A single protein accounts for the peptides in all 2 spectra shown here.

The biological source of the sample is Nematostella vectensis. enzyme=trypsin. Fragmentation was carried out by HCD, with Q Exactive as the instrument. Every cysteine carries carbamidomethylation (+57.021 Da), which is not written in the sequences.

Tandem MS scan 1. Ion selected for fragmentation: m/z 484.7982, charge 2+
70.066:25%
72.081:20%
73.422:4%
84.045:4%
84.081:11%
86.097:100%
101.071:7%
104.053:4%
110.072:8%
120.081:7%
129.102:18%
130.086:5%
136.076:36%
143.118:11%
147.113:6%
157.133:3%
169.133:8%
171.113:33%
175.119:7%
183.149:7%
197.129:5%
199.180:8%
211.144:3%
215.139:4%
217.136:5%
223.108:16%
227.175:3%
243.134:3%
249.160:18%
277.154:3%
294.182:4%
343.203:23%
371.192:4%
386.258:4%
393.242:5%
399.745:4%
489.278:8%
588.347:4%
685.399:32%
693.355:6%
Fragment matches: {"immonium P": 70.066, "immonium V": 72.081, "immonium L/I": 86.097, "a2": 143.118, "internal-PV-CO": 169.133, "b2": 171.113, "y1": 175.119, "internal-LP-CO": 183.149, "internal-PV": 197.129, "internal-LP": 211.144, "y6 2+": 343.203, "y7 2+": 399.745, "y4": 489.278, "y5": 588.347, "y6": 685.399}
Peptide: VALPVNLSR
How sure: firm, 99%

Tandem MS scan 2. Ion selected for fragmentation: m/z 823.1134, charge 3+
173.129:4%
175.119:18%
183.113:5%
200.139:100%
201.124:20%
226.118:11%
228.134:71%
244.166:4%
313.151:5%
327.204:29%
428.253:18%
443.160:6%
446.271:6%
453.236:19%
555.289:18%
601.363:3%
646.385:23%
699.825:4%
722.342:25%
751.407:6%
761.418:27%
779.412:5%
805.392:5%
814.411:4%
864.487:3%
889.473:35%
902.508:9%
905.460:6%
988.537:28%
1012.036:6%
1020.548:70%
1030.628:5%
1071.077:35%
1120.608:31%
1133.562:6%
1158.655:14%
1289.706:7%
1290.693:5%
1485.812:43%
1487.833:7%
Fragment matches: {"internal-VT-CO": 173.129, "y1": 175.119, "internal-VT-H2O": 183.113, "a2": 200.139, "internal-VT": 201.124, "internal-PQ": 226.118, "b2": 228.134, "internal-PQS": 313.151, "b3": 327.204, "b4": 428.253, "y4": 446.271, "internal-PQSNK": 555.289, "y6": 646.385, "y7": 761.418, "y16 2+": 864.487, "y8": 889.473, "y9": 988.537, "y19-NH3 2+": 1012.036, "y19 2+": 1020.548, "y20 2+": 1071.077, "y21 2+": 1120.608, "y11": 1158.655, "y12": 1289.706, "y14": 1485.812}
Peptide: NIVTPQSNKPVMGIVQDSLTAVR
How sure: firm, 99%

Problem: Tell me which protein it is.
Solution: DNA-directed RNA polymerase subunit (NEMVEDRAFT_v1g229643, A7S8F9).